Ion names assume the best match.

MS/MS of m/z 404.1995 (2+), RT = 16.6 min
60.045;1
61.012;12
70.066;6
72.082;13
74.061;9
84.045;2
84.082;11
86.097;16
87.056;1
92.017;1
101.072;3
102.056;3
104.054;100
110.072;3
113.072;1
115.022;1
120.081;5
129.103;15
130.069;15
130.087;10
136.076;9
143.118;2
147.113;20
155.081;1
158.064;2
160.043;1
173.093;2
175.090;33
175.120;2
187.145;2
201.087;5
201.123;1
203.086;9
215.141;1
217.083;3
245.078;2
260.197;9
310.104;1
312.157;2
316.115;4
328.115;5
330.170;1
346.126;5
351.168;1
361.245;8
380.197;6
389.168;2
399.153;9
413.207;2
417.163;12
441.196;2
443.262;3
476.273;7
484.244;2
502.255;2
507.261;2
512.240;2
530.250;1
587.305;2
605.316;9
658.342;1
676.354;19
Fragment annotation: 104.054 -> Imm-M, 175.090 -> a2, 147.113 -> y1, 676.354 -> y6, 86.097 -> Imm-L/I, 129.103 -> y1-H2O, 417.163 -> internal AEDT, 84.082 -> Imm-K-NH3, 130.087 -> y1-NH3, 74.061 -> Imm-T, 605.316 -> y5, 203.086 -> b2, 260.197 -> y2, 361.245 -> y3, 476.273 -> y4, 346.126 -> internal EDT, 328.115 -> internal EDT-H2O, 201.087 -> internal AE, 316.115 -> internal AED, 217.083 -> internal DT, 102.056 -> Imm-E, 187.145 -> internal TI-CO, 245.078 -> internal ED, 587.305 -> y5-H2O, 84.045 -> Imm-E-H2O, 173.093 -> internal AE-CO, 330.170 -> y6-NH3^2, 658.342 -> y6-H2O, 215.141 -> internal TI
Proposed peptide: MAEDTIK - 0.98
Modifications: none
Chemical formula: C33H58N8O13S
Theoretical neutral mass: 806.3844 Da
Error: +0.1 ppm
Bonds covered: 6 of 6
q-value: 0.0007
From protein: Uncharacterized protein (FUG_LOCUS431686, A0A2H3FJ05)
Neutral mass: 806.384 Da
Order taken from the database: none

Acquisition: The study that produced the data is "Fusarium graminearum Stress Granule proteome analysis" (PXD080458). Sampled organism(s): Fusarium graminearum. Stress granule-enriched fraction separated by SDS-PAGE; bands excised and trypsin digested; EASY-nLC-1000 with PepMap C18, 90 min gradient; Q Exactive, positive mode, data-dependent top-10 HCD. The sample: extract: stress granule-enriched fraction. Proteins were subjected to digestion with trypsin. MS instrument: Q Exactive.